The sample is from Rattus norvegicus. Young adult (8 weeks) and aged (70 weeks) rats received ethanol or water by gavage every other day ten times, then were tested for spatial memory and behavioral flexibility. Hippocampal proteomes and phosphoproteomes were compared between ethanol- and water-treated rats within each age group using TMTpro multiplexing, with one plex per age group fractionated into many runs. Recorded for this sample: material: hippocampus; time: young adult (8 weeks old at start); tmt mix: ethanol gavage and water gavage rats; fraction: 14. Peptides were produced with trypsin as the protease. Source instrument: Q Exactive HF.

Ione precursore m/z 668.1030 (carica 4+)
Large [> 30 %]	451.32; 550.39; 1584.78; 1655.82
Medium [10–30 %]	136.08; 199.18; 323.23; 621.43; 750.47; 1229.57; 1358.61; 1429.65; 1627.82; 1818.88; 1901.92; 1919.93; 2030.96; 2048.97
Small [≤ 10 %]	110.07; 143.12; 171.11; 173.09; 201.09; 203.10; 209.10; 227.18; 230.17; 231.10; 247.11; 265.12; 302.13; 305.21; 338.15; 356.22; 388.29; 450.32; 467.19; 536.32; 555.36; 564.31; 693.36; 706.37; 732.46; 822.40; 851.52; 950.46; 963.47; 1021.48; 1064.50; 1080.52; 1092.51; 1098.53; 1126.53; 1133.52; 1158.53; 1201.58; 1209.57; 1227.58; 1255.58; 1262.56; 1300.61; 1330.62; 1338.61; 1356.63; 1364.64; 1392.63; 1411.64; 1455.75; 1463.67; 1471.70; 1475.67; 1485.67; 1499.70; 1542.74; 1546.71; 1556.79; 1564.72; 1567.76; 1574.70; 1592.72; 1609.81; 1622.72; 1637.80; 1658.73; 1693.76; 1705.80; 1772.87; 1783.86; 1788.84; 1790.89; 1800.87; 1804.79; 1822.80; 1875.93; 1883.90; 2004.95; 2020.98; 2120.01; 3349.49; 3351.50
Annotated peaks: immonium H (110.07), immonium Y (136.08), internal AV-CO (143.12), internal AV (171.11), internal EA-CO (173.09), internal EA (201.09), internal TE-CO (203.10), internal AH (209.10), internal TE (231.10), internal YT-H2O (247.11), internal YT (265.12), internal TEA (302.13), cleaved tag (305.21), internal EAH (338.15), y1+ (451.32), internal EAHE (467.19), y2+ (550.39), y3+ (621.43), y4-H2O+ (732.46), y4+ (750.47), y5+ (851.52), b10+ (1455.75), a11+ (1556.79), b11-NH3+ (1567.76), b11+ (1584.78), a12+ (1627.82), b12-H2O+ (1637.80), b12+ (1655.82), y13-H2O+ (1783.86), a13+ (1790.89), b13-H2O+ (1800.87), b13+ (1818.88), b14-H2O+ (1901.92), b14+ (1919.93), a15+ (2020.98), b15-H2O+ (2030.96), b15+ (2048.97), b16+ (2120.01)
Possible identities: {"[+304.2071]-LLEAHEEQNSEAYTEAVK[+304.2071]": "99%"}
PTMs: a TMTpro tag on the N-terminus and a TMTpro tag on K18
Elemental formula: C104[13C]14H187N25[15N]4O40
Calculated mass: 2668.3841 Da
Intensity explained: 63%
Bonds covered: 8 of 17
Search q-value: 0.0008
From protein: Beta-soluble NSF attachment protein (Napb, P85969)
Protein's organism: Rattus norvegicus
Observed mass: 2668.383 Da